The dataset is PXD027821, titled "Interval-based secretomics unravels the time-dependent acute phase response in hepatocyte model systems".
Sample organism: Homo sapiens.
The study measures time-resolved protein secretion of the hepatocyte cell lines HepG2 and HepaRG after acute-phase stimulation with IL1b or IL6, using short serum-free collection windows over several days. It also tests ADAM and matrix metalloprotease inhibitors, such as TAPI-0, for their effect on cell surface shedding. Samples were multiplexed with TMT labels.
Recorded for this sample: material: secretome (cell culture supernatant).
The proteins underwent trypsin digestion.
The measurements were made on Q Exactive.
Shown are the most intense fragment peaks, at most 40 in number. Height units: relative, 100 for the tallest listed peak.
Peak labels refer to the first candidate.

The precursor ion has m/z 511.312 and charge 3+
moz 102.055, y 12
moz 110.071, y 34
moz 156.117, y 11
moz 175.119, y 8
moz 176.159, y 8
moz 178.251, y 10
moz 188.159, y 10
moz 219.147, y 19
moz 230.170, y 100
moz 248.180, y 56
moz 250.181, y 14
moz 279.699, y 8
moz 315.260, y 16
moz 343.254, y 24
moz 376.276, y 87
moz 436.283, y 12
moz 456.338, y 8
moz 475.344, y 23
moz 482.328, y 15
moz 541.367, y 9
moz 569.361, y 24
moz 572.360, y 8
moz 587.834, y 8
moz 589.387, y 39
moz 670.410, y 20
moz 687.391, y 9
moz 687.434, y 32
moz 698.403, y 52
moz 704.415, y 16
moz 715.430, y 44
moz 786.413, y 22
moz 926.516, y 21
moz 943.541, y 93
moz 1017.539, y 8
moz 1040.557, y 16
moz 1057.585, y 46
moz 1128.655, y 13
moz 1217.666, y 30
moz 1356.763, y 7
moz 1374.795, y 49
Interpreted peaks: y1 +K[+229.1629] at 376.276 | y2 +V at 475.344 | y3 +N at 589.387 | y4 +D at 704.415 | b1 +[+229.1629]-L at 343.254 | b2^2 +R at 250.181 | b4 +SE at 715.430 | b6 +ID at 943.541 | b7 +N at 1057.585 | y3-NH3 at 572.360 | y4-NH3 at 687.391 | b2-NH3 at 482.328 | b3-NH3 at 569.361 | b4-NH3 at 698.403 | b6-NH3 at 926.516 | b7-NH3 at 1040.557 | a1 at 315.260 | a4 at 687.434 | immonium E at 102.055 | whole tag at 230.170
Best match: [+229.1629]-LRSEIDNVK[+229.1629]
Assignment confidence: 0.99
Modified residues: a TMT 6/10/11-plex tag on the N-terminus and a TMT 6/10/11-plex tag on K9 | Protein match: Keratin, type II cytoskeletal 1 (KRT1, P04264) | Species: Homo sapiens | Stretches of unproven order: S3-E4